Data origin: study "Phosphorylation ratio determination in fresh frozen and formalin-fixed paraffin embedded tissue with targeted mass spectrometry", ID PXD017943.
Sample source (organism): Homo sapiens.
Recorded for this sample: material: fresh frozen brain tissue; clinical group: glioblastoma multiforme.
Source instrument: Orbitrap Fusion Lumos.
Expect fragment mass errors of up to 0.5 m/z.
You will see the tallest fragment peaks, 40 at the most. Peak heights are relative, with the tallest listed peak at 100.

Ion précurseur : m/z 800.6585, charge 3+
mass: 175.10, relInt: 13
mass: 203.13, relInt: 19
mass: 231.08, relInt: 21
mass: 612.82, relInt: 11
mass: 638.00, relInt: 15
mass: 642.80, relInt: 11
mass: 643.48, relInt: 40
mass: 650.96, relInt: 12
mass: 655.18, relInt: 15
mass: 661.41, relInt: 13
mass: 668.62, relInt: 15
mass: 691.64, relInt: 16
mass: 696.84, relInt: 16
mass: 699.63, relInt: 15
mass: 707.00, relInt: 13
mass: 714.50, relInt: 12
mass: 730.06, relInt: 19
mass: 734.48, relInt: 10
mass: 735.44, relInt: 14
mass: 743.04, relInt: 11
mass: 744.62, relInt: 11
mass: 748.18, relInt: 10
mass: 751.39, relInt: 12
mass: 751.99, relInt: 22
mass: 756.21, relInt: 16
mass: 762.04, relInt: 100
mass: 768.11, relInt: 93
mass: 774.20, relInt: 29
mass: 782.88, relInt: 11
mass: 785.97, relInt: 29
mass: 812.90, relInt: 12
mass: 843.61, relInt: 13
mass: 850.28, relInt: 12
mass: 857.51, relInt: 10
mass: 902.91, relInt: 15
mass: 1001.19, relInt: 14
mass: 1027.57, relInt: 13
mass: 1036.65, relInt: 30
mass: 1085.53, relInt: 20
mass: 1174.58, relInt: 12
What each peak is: y1 at 175.10 | a2 at 203.13 | b2 at 231.08 | y5 at 643.48 | y12-H3PO4++ at 650.96 | b6 at 661.41 | y6 at 714.50 | b20+++ at 743.04 | precursor-H3PO4+++ at 768.11 | y7 at 843.61 | b8-NH3 at 857.51 | y18-H3PO4++ at 1001.19 | y19-H3PO4++ at 1036.65 | y19++ at 1085.53 | b11 at 1174.58
Possible peptides:
* TEADEDRGQGDSS[+79.9663]EEAPKQDR: possible, 50%
* TEADEDRGQGDS[+79.9663]SEEAPKQDR: possible, 50%
Species: Homo sapiens
Observed mass: 2398.954 Da